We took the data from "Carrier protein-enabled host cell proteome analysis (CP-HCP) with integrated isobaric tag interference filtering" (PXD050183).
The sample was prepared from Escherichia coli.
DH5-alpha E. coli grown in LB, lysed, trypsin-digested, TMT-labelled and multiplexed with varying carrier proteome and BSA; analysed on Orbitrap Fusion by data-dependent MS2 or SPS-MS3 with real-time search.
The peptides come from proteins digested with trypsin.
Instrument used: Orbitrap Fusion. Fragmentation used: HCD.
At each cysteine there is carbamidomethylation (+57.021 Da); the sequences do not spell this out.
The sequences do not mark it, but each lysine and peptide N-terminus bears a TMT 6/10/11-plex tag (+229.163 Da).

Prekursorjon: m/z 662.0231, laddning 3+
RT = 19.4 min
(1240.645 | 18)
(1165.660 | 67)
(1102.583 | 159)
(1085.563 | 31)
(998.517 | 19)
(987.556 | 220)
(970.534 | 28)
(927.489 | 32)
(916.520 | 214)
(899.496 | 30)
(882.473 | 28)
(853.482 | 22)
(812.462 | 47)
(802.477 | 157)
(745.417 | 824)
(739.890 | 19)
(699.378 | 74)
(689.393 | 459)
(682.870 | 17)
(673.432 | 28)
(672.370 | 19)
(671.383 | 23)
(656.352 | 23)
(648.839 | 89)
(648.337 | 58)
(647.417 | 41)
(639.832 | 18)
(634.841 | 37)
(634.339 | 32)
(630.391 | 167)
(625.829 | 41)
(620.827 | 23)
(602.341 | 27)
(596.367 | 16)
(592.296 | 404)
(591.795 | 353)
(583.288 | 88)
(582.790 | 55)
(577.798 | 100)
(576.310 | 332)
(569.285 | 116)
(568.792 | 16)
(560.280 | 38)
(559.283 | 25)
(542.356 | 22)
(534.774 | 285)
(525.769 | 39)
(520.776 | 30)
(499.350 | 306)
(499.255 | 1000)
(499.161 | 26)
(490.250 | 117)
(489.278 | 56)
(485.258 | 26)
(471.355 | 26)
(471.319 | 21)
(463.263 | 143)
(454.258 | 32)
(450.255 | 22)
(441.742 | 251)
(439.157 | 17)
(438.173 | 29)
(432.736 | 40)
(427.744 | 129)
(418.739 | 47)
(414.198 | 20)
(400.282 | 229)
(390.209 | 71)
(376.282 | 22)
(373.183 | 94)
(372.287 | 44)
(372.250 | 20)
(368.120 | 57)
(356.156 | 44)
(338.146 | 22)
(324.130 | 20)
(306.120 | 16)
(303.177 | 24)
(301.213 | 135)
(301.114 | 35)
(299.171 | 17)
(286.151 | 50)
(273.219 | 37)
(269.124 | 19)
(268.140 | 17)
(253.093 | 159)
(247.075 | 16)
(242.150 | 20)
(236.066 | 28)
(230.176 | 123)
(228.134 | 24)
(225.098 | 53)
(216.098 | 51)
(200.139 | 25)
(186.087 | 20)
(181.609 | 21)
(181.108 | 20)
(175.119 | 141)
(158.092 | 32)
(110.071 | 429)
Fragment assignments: 175.119 y1 +R, 303.177 y2 +Q, 390.209 y3 +S, 489.278 y4 +V, 576.310 y5 +S, 689.393 y6 +I, 802.477 y7 +I, 916.520 y8 +N, 987.556 y9 +A, 1102.583 y10 +D, 400.282 b2 +AV, 499.350 b3 +V, 630.391 b4 +M, 745.417 b5 +D, 882.473 b6 +H, 441.742 b6^2, 499.255 b7^2 +D, 534.774 b8^2 +A, 591.795 b9^2 +N, 648.337 b10^2 +I, 158.092 y1-NH3, 286.151 y2-NH3, 373.183 y3-NH3, 559.283 y5-NH3, 671.383 y6-H2O, 672.370 y6-NH3, 899.496 y8-NH3, 450.255 y8-NH3^2, 970.534 y9-NH3, 1085.563 y10-NH3, 432.736 b6-H2O^2, 490.250 b7-H2O^2, 525.769 b8-H2O^2, 582.790 b9-H2O^2, 583.288 b9-NH3^2, 639.832 b10-NH3^2, 739.890 b12-NH3^2, 372.287 a2, 471.355 a3, 656.352 parent-NH3^3, 186.087 internal AN, 200.139 internal NI-CO, 216.098 internal SQ, 225.098 internal DH-CO, 228.134 internal NI, 247.075 internal MD, 253.093 internal DH, 299.171 internal ANI, 301.114 internal DAN, 324.130 internal HDA, 368.120 internal DHD, 414.198 internal DANI, 438.173 internal HDAN, 439.157 internal DHDA, 499.161 internal MDHD, 110.071 immonium H, 592.296 b9^2+i, 648.839 b10^2+i
Proposed peptides:
#1 AVVMDHDANIISVSQR	0.99
Elemental formula: C81[13C]4H143N24[15N]O27S; Monoisotopic mass: 1983.0410 Da; Matched intensity: 81%; Backbone bonds with an ion: 14 of 15; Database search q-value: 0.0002; From protein: Glycerol kinase (glpK, P0A6F4); Taxon: Escherichia coli; Measured neutral mass: 1983.047 Da; Order not shown by the fragments: A1-V2